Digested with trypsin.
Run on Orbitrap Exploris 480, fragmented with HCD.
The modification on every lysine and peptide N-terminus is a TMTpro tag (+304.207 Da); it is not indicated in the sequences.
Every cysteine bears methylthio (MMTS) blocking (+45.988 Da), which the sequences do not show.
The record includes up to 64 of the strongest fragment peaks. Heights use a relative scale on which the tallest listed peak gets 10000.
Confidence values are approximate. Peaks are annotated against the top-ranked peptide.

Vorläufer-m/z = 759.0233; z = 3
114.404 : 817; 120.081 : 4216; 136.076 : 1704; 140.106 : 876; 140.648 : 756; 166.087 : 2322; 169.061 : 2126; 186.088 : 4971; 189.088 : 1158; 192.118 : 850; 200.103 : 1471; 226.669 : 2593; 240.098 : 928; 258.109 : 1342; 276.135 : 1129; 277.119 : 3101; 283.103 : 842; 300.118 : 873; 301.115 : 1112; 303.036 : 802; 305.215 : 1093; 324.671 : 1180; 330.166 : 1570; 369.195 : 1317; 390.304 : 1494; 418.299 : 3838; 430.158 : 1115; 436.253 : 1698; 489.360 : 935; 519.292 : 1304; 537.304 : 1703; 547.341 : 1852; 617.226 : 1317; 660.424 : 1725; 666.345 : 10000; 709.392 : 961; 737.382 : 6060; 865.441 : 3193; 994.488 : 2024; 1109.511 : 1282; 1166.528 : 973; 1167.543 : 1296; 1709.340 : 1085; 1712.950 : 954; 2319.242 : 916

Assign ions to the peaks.
mz,ion
666.345,b3
737.382,b4
186.088,int. GQ
120.081,immonium F
865.441,b5
277.119,y2-NH3
166.087,y1
994.488,b6
537.304,b2
436.253,b1
330.166,int. SEL
200.103,int. AQ
258.109,int. QE
519.292,b2-H2O
1109.511,b7
189.088,int. ST
276.135,y2-H2O
430.158,int. QEDG
301.115,int. DGQ
305.215,intact tag
1166.528,b8
709.392,a4
240.098,int. QE-H2O

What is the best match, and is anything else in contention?
MTEAQEDGQSTSELIGQF
Confidence in the match: 99%
Close rivals: none

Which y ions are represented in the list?
y1.

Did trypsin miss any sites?
None present.

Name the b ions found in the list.
b1, b2, b3, b4, b5, b6, b7 and b8.

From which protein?
Endoplasmin (HSP90B1, P14625), residues 178 to 195.